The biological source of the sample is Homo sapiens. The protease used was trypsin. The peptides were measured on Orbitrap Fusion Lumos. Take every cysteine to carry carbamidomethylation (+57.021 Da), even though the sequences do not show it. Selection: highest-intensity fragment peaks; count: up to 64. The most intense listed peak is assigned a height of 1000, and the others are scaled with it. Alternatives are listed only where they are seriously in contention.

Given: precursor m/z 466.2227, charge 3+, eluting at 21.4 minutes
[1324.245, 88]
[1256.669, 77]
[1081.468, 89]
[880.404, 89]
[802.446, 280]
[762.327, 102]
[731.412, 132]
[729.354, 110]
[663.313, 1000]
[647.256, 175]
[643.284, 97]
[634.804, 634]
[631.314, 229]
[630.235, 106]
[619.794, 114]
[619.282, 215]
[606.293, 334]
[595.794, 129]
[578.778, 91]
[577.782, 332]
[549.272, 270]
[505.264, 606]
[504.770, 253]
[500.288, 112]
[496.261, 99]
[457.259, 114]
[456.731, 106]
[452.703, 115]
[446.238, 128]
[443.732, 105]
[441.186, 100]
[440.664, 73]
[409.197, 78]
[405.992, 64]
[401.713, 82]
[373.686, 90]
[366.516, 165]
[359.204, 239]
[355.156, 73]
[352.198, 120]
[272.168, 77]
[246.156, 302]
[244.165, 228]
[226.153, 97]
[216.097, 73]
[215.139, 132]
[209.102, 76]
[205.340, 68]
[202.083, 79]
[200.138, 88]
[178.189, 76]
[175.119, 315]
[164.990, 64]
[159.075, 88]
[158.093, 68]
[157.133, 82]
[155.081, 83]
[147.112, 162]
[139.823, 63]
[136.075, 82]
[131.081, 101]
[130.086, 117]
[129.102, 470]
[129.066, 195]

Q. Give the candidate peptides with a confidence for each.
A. AGGGGPDRGPEAEAR, 0.99

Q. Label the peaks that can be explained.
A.
ion	m/z
y14++	663.31
y13++	634.80
y12++	606.29
y11++	577.78
y1+	175.12
y2+	246.16
y10++	549.27
b2+	129.07
y4+	446.24
y7+	729.35
a3+	158.09

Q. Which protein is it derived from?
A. Chloride intracellular channel protein 6 (CLIC6, Q96NY7), residues 60 to 74.

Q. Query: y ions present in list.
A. y1, y2, y4, y7, y10, y11, y12, y13 and y14.